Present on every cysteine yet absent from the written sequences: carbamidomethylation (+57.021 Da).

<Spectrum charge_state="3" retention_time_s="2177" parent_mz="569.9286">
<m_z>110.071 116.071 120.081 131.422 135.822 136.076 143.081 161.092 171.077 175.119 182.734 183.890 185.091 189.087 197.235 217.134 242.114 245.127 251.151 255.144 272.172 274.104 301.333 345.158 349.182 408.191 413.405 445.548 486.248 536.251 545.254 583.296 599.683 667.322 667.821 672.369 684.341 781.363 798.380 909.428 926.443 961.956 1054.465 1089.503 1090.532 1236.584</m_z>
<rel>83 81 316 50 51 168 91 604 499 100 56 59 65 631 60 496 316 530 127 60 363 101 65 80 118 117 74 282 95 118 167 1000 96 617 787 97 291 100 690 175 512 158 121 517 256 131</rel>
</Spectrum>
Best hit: TSADPFYQNTPHSSR
Probability correct: 0.99
Modified residues: none
Calculated mass: 1706.7649 Da
Mass error: -0.5 ppm
Bond coverage: 11 of 14
From protein: Stabilizer of axonemal microtubules 4 (SAXO4, Q7Z5V6)
Residues: 406-420
Species: Homo sapiens
Measured neutral mass: 1706.764 Da
Order taken from the database: T1-S2, A3-D4
Peaks accounted for:
175.119 → y(1)
349.182 → y(3)
486.248 → y(4)
583.296 → y(5)
684.341 → y(6)
798.380 → y(7)
926.443 → y(8)
1089.503 → y(9)
545.254 → y(9)++
1236.584 → y(10)
667.322 → y(11)++
189.087 → b(2)
245.127 → y(2)-NH3
781.363 → y(7)-NH3
909.428 → y(8)-NH3
536.251 → y(9)-H2O++
171.077 → b(2)-H2O
242.114 → b(3)-H2O
161.092 → a(2)
274.104 → int(SAD)
408.191 → int(PFY)
110.071 → imm. H
120.081 → imm. F
136.076 → imm. Y
667.821 → y(11)++ iso1

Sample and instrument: The sample was taken from Homo sapiens. Method used for fragmentation: HCD.